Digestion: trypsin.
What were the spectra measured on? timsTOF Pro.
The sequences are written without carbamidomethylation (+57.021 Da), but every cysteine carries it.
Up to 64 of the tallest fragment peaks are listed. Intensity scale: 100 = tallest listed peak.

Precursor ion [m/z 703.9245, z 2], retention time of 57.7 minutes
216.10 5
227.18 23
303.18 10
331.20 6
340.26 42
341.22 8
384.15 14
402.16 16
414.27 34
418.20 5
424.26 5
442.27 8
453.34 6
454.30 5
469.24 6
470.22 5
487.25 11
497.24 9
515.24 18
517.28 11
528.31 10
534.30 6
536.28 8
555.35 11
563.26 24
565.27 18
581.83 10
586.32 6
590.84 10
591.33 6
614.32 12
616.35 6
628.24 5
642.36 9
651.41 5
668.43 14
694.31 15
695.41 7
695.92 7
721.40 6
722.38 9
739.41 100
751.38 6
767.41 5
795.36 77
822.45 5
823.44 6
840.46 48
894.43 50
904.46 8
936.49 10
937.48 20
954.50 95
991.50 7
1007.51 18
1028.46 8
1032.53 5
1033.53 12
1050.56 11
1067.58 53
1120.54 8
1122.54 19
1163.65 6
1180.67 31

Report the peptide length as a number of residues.
It has 13 residues.

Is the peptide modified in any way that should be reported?
No reportable modification.

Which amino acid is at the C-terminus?
Lysine (K).

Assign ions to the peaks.
y4 (414.27), y5 +N (528.31), y6 +N (642.36), y7 +P (739.41), y8 +T (840.46), y9 +N (954.50), y10 +I (1067.58), y10(2+) (534.30), y11 +I (1180.67), y11(2+) (590.84), b2 +LI (227.18), b3 +I (340.26), b4 +I (453.34), b6 +NT (668.43), y7-NH3 (722.38), y8-H2O (822.45), y8-NH3 (823.44), y9-H2O (936.49), y9-NH3 (937.48), y9-NH3(2+) (469.24), y10-NH3 (1050.56), y11-NH3 (1163.65), y11-H2O(2+) (581.83), b6-NH3 (651.41), precursor-NH3(2+) (695.41), internal-IIN (341.22), internal-IINT (442.27), internal-IIIN (454.30), internal-PNNPI (536.28), precursor-NH3(2+) isotope (695.92)

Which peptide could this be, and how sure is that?
LIIINTPNNPIGK
Estimated confidence: 0.99
Another precursor seems to contribute: SGAADLVTEFDQR [z=2] - b3 (216.10), y2 (303.18), b5 (402.16), y3 (418.20), b6 (515.24), y4 (565.27), b7 (614.32), y5 (694.31), y6 (795.36), y7 (894.43), y8 (1007.51), y9 (1122.54)